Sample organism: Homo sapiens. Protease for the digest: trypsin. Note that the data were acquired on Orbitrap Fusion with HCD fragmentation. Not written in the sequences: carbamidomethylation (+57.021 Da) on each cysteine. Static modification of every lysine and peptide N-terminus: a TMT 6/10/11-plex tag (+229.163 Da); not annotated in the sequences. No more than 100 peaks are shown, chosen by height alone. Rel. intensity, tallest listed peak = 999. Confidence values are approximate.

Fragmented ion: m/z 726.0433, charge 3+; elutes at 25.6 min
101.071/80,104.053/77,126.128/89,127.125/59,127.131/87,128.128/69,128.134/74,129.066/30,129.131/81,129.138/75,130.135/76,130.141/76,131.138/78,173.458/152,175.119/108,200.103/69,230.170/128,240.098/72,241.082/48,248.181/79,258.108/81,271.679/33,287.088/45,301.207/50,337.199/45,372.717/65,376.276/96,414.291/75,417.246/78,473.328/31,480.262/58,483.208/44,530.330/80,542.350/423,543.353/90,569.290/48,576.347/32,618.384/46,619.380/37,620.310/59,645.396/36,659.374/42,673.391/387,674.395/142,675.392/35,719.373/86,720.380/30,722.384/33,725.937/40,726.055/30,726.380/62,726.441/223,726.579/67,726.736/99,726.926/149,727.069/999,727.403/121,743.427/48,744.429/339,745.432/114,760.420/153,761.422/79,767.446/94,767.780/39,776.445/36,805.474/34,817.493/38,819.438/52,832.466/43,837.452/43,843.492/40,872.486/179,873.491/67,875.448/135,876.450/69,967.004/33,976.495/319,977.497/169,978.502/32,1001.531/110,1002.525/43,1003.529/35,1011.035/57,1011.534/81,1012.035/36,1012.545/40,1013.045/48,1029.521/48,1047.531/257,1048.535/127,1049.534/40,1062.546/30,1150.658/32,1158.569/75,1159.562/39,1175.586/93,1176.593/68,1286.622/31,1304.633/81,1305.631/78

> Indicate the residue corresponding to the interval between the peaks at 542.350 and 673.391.
The step is 131.041; methionine (M) has residue mass 131.040 and matches it.

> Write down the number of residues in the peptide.
A total of 17 residues.

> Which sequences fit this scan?
AIQMAQEQATDTEILER
ID confidence: almost certain, 99%
Close rivals: none found

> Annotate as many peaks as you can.
y1 (175.119), y3 (417.246), y4 (530.330), y5 (659.374), y6 (760.420), y7 (875.448), y8 (976.495), y9 (1047.531), y10 (1175.586), y11 (1304.633), b1 (301.207), b2 (414.291), b3 (542.350), b4 (673.391), b5 (744.429), b6 (872.486), b7 (1001.531), y9-18 (1029.521), y10-17 (1158.569), y11-18 (1286.622), a4 (645.396), AQ internal (200.103), QE-18 internal (240.098), QE internal (258.108), imm(Q) (101.071), imm(M) (104.053), tag ion (230.170), reporter ion (126.128), reporter ion (127.125), reporter ion (127.131), reporter ion (128.128), reporter ion (128.134), reporter ion (129.131), reporter ion (129.138), reporter ion (130.135), reporter ion (130.141), reporter ion (131.138), b3 M+1 (543.353), b4 M+1 (674.395), b4 M+2 (675.392), b5 M+1 (745.432), y6 M+1 (761.422), b6 M+1 (873.491), y7 M+1 (876.450), y8 M+1 (977.497), y8 M+2 (978.502), b7 M+1 (1002.525), b7 M+2 (1003.529), y9 M+1 (1048.535), y9 M+2 (1049.534), y10 M+1 (1176.593), y11 M+1 (1305.631)